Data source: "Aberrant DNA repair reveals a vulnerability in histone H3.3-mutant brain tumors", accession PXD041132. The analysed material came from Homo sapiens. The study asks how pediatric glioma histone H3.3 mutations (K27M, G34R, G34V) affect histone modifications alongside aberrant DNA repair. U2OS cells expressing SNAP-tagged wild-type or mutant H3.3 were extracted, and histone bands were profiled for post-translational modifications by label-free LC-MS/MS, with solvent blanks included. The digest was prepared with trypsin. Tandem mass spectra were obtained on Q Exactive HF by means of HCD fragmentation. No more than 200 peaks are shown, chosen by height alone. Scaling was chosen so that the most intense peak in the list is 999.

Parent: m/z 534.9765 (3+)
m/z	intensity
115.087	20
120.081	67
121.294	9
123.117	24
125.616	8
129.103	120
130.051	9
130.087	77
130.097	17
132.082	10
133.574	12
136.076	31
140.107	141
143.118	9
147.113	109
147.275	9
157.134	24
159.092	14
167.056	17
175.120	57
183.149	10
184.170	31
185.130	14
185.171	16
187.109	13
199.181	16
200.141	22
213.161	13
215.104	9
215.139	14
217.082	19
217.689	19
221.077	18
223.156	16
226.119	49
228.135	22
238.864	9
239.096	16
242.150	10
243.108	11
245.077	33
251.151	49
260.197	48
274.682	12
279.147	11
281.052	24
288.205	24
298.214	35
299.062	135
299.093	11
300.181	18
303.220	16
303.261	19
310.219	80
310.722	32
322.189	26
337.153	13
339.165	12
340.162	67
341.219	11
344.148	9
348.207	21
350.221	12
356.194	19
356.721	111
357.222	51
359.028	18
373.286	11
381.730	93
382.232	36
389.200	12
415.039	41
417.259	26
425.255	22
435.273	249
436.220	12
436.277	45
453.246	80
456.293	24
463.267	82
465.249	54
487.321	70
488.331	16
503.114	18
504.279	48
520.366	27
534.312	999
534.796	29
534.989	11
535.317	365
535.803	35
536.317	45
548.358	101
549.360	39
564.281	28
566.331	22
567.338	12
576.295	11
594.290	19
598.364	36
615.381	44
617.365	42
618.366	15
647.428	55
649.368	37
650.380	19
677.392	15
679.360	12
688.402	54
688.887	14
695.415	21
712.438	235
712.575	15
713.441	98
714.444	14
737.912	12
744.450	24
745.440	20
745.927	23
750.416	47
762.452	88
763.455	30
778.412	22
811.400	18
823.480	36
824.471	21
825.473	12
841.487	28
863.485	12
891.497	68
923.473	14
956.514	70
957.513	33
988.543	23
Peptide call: LK[Propionyl]HLVDEPQNLIK
Confidence: 90%
Mods: propionylation on K2
Molecular formula: C73H123N19O21
Monoisotopic mass: 1601.9141 Da
Share of listed intensity explained: 45%
Backbone bonds with an ion: 11 of 12
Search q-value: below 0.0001
Protein match: Albumin (ALB, P02769)
Residues: 400-412
Protein's organism: Bos taurus
Observed mass: 1601.908 Da
Labelled peaks: 147.113 (y(1) +K), 260.197 (y(2) +I), 373.286 (y(3) +L), 487.321 (y(4) +N), 615.381 (y(5) +Q), 712.438 (y(6) +P), 356.721 (y(6)(2+)), 841.487 (y(7) +E), 956.514 (y(8) +D), 298.214 (b(2) +LK[Propionyl]), 435.273 (b(3) +H), 548.358 (b(4) +L), 274.682 (b(4)(2+)), 647.428 (b(5) +V), 762.452 (b(6) +D), 381.730 (b(6)(2+)), 891.497 (b(7) +E), 988.543 (b(8) +P), 129.103 (y(1)-H2O), 130.087 (y(1)-NH3), 598.364 (y(5)-NH3), 695.415 (y(6)-NH3), 348.207 (y(6)-NH3(2+)), 417.259 (b(3)-H2O), 744.450 (b(6)-H2O), 520.366 (a(4)), 187.109 (int. VD-CO), 200.141 (int. NL-CO), 213.161 (int. LV), 215.104 (int. VD), 217.082 (int. DE-CO), 223.156 (int. HL-CO), 226.119 (int. PQ), 228.135 (int. NL), 243.108 (int. QN), 245.077 (int. DE), 251.151 (int. HL), 322.189 (int. K[Propionyl]H), 340.162 (int. PQN), 341.219 (int. NLI), 344.148 (int. VDE), 350.221 (int. HLV), 356.194 (int. QNL), 453.246 (int. PQNL), 465.249 (int. HLVD), 566.331 (int. PQNLI), 357.222 (y(6)(2+) M+1), 382.232 (b(6)(2+) M+1), 436.277 (b(3) M+1), 549.360 (b(4) M+1), 567.338 (int. PQNLI M+1), 713.441 (y(6) M+1), 714.444 (y(6) M+2), 763.455 (b(6) M+1), 957.513 (y(8) M+1)